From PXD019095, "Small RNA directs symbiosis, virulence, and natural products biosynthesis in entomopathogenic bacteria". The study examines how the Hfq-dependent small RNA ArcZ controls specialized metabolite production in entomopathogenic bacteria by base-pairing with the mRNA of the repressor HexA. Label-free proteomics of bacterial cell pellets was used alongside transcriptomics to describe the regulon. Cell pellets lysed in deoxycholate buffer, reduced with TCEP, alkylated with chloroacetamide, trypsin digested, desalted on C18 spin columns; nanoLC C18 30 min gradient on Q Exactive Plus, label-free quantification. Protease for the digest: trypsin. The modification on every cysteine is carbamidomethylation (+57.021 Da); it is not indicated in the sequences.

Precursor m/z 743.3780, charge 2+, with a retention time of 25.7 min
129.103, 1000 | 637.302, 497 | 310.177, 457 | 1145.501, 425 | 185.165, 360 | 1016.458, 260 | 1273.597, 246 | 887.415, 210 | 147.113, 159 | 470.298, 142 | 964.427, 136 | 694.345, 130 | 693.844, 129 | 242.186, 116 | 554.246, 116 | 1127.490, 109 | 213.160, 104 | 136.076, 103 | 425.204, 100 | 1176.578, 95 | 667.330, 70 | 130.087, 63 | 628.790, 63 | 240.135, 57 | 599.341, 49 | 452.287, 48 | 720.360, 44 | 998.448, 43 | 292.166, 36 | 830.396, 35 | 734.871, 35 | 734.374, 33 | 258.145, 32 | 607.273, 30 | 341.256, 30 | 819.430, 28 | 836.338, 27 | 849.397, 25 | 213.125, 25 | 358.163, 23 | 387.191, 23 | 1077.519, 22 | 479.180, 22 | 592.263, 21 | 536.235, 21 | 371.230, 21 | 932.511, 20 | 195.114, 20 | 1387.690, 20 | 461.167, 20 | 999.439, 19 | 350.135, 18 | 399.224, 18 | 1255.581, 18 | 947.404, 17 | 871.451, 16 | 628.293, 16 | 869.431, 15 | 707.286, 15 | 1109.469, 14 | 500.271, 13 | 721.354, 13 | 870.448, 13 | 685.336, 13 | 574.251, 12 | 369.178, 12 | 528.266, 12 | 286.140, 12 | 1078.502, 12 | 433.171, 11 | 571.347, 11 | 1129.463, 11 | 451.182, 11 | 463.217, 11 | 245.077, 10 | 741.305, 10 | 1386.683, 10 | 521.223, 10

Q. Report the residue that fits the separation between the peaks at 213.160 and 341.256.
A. The step is 128.096; lysine (K) has residue mass 128.095 and matches it.

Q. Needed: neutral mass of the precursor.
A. Neutral mass: 1484.741 Da; formula: (m/z − 1.00728) × 2.

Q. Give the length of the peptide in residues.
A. 12 residues long.

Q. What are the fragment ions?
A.
147.113	y1 +K
310.177	y2 +Y
425.204	y3 +D
554.246	y4 +E
667.330	y5 +I
830.396	y6 +Y
887.415	y7 +G
1016.458	y8 +E
1145.501	y9 +E
1273.597	y10 +K
637.302	y10++
1386.683	y11 +L
693.844	y11++
213.160	b2 +VL
341.256	b3 +K
470.298	b4 +E
599.341	b5 +E
819.430	b7 +GY
932.511	b8 +I
1176.578	b10 +ED
129.103	y1-H2O
130.087	y1-NH3
292.166	y2-H2O
536.235	y4-H2O
998.448	y8-H2O
999.439	y8-NH3
1127.490	y9-H2O
1255.581	y10-H2O
628.293	y10-H2O++
628.790	y10-NH3++
685.336	y11-NH3++
452.287	b4-H2O
185.165	a2
571.347	a5
734.374	precursor-H2O++
734.871	precursor-NH3++
240.135	int. KE-H2O
242.186	int. LK
245.077	int. ED
258.145	int. KE
350.135	int. EGY
358.163	int. IED
369.178	int. KEE-H2O
371.230	int. LKE
387.191	int. KEE
463.217	int. EGYI
479.180	int. EEGY
500.271	int. LKEE
521.223	int. YIED
136.076	immonium Y
694.345	y11++ isotope

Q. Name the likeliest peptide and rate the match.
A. VLKEEGYIEDYK
Probability: 0.99